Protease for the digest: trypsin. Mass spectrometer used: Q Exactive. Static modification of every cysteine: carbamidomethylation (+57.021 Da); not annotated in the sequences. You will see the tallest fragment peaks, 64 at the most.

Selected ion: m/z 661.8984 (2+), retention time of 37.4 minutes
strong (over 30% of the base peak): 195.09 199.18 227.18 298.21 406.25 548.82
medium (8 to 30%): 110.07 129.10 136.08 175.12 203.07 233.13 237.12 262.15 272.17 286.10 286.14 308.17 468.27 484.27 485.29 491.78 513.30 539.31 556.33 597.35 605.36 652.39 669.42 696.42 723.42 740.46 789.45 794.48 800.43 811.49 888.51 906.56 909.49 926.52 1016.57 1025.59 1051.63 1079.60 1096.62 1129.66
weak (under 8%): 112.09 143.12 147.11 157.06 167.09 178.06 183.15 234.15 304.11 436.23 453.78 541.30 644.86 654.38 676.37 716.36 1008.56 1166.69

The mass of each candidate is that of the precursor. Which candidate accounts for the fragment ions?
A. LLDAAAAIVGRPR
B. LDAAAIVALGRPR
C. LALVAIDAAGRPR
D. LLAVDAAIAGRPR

Pick D, LLAVDAAIAGRPR.

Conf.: 99%
Annotated peaks:
mz,ion
175.12,y_1
272.17,y_2
485.29,y_4
556.33,y_5
669.42,y_6
740.46,y_7
811.49,y_8
406.25,y_8 2+
926.52,y_9
1025.59,y_10
513.30,y_10 2+
1096.62,y_11
548.82,y_11 2+
605.36,y_12 2+
227.18,b_2
298.21,b_3
654.38,b_7
1051.63,b_11
468.27,y_4-NH3
539.31,y_5-NH3
652.39,y_6-NH3
723.42,y_7-NH3
794.48,y_8-NH3
909.49,y_9-NH3
1008.56,y_10-NH3
1079.60,y_11-NH3
199.18,a_2
286.14,AVD internal
112.09,R-NH3 immonium